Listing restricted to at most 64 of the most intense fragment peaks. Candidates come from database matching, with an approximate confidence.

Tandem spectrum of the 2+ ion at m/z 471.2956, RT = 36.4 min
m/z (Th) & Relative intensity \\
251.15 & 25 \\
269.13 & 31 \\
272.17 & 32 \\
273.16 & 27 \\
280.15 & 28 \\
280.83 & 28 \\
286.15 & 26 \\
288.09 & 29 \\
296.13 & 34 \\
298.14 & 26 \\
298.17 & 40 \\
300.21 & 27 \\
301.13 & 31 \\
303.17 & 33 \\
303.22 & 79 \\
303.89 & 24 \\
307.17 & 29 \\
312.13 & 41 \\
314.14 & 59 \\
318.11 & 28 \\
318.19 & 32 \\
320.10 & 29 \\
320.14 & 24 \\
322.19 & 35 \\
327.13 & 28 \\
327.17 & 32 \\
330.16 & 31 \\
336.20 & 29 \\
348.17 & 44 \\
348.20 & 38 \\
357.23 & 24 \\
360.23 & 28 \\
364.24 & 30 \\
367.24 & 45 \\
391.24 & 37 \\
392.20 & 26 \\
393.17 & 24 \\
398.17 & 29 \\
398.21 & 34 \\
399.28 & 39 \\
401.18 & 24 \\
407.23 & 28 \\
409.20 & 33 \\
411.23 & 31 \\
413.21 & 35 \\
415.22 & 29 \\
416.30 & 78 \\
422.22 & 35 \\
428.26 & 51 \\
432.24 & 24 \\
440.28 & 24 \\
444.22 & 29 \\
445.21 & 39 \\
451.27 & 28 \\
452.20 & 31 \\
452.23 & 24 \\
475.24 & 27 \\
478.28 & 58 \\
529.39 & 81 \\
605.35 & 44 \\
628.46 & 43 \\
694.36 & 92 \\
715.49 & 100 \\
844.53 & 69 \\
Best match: PESVLLKR
Estimated confidence: very strong
Other contenders: none found
Mods: none; Formula: C42H76N12O12; Error: +6.5 ppm; Intensity explained: 27%; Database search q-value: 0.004; Taxon: Hordeum vulgare; Peptide ends: one end was not made by the enzyme
Ion assignments: 303.22 = y2, 416.30 = y3, 529.39 = y4, 628.46 = y5, 715.49 = y6, 844.53 = y7, 314.14 = b3, 413.21 = b4, 399.28 = y3-NH3, 296.13 = b3-H2O, 286.15 = a3

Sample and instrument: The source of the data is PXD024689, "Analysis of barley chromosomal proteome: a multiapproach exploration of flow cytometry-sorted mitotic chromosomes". Taxonomy: Hordeum vulgare. Sample details: strain: Morex. Digestion protease: trypsin. These spectra were measured on maXis.